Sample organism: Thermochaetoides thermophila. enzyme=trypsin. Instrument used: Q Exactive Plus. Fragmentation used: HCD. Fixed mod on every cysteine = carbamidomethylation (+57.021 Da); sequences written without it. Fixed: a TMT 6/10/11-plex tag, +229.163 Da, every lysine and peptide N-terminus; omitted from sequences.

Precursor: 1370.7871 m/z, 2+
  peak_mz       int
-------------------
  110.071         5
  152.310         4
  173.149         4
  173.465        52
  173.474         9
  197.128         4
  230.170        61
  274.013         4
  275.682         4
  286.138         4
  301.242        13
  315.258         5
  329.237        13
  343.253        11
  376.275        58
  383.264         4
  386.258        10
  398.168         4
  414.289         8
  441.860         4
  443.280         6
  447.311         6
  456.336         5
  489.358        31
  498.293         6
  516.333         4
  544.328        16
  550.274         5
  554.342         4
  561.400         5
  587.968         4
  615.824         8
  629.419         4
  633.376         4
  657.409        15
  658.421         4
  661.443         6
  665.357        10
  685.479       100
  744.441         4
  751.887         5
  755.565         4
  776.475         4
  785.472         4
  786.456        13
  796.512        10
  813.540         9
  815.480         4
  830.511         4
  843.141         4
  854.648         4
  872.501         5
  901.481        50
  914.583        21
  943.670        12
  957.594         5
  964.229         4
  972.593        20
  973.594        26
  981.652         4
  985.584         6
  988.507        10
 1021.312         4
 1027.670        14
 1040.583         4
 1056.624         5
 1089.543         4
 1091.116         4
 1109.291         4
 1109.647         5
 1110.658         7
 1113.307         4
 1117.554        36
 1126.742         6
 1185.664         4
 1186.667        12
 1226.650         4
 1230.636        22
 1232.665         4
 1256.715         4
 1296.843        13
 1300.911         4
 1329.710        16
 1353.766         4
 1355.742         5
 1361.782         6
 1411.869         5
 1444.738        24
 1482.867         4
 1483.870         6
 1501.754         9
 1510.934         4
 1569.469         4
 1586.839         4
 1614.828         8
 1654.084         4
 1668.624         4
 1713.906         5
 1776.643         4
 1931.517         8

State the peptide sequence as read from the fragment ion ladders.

The precursor is at m/z 1370.7871, its charge is 2+, and its neutral mass is 2739.560 Da.

With water plus a proton (19.018) as the starting point, the y ladder from the C-terminus reads:
y1 376.275: +357.257 = K(+229.16)
y2 489.358: +113.083 = L/I
y4 685.479: +196.121 = a gap that could be P + V
y5 813.540: +128.061 = Q
y6 914.583: +101.043 = T
y7 1027.670: +113.087 = L/I
y8 1126.742: +99.072 = V
y10 1296.843: +170.101 = a gap that could be A + V, or G + L/I
y11 1411.869: +115.026 = D
y12 1510.934: +99.065 = V
Taking the last y ion from MH+ leaves 1229.63 = a stretch that the mass alone does not identify

b series, N-terminal residue first, counted from a proton (1.007):
b1 329.237: +328.230 = V with the terminal +229.16
b2 386.258: +57.021 = G
b3 443.280: +57.022 = G
b4 544.328: +101.048 = T
b5 657.409: +113.081 = L/I
b6 786.456: +129.047 = E
b7 901.481: +115.025 = D
b8 988.507: +87.026 = S
b9 1117.554: +129.047 = E
b10 1230.636: +113.082 = L/I
b11 1329.710: +99.074 = V
b12 1444.738: +115.028 = D
b13 1501.754: +57.016 = G
b14 1614.828: +113.074 = L/I
b15 1713.906: +99.078 = V

These steps get as far as VGGTLEDSELVDGLVLTQ<gap 196.121>LK, leaving the gaps open. Each L may be isoleucine.

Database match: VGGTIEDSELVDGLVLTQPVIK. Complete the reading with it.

196.121 = PV (calculated 196.121)
The peptide's calculated mass is 2739.568 Da.

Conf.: 0.99
Fragment ions: y1 +K at 376.275 | y2 +I at 489.358 | y4 +PV at 685.479 | y5 +Q at 813.540 | y6 +T at 914.583 | y7 +L at 1027.670 | y8 +V at 1126.742 | y10 +GL at 1296.843 | y11 +D at 1411.869 | y12 +V at 1510.934 | b1 +V at 329.237 | b2 +G at 386.258 | b3 +G at 443.280 | b4 +T at 544.328 | b5 +I at 657.409 | b6 +E at 786.456 | b7 +D at 901.481 | b8 +S at 988.507 | b9 +E at 1117.554 | b10 +L at 1230.636 | b11 +V at 1329.710 | b12 +D at 1444.738 | b13 +G at 1501.754 | b14 +L at 1614.828 | b15 +V at 1713.906 | y5-NH3 at 796.512 | a1 at 301.242 | a4 at 516.333 | a5 at 629.419 | a14 at 1586.839 | parent-H2O++ at 1361.782 | internal-PV at 197.128 | internal-DGL at 286.138 | internal-GLVL at 383.264 | cleaved tag at 230.170